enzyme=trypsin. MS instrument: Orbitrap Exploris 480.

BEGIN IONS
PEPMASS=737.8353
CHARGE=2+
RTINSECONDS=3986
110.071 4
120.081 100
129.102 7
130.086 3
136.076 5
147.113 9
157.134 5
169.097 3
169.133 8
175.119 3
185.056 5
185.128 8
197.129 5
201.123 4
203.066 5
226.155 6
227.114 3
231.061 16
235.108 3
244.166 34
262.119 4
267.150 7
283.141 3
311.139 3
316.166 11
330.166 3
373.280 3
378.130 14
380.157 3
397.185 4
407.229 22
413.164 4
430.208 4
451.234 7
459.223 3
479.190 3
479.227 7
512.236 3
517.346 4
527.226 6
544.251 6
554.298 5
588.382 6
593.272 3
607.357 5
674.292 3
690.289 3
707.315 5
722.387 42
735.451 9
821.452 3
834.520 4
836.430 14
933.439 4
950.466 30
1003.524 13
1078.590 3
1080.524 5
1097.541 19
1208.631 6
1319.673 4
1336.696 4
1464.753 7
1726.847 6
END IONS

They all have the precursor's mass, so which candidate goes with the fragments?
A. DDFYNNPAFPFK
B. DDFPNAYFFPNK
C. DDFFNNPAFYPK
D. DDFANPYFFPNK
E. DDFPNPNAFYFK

Option: C; peptide: DDFFNNPAFYPK. Matches (b and y ions) = 4 for A, 4 for B, 10 for C, 4 for D and 4 for E.

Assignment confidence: very high, 99%
Fragment assignments: 120.08 Imm-F, 722.39 y6, 244.17 y2, 950.47 y8, 407.23 y3, 1097.54 y9, 231.06 b2, 836.43 y7, 378.13 b3, 316.17 internal PAF, 147.11 y1, 129.10 y1-H2O, 479.23 internal PAFY, 226.16 y2-H2O, 136.08 Imm-Y, 554.30 y4, 203.07 a2, 1080.52 y9-NH3, 933.44 y8-NH3, 397.19 internal NNPA, 430.21 internal NPAF, 262.12 internal FN, 130.09 y1-NH3, 311.14 internal FY, 169.10 internal PA, 283.14 internal NPA
Probable co-eluting peptide: LATPVFDGAQEEDVFATLRK [z=3] - 185.13 b2, 517.35 y4, 588.38 y5, 735.45 y6, 834.52 y7, 1078.59 y9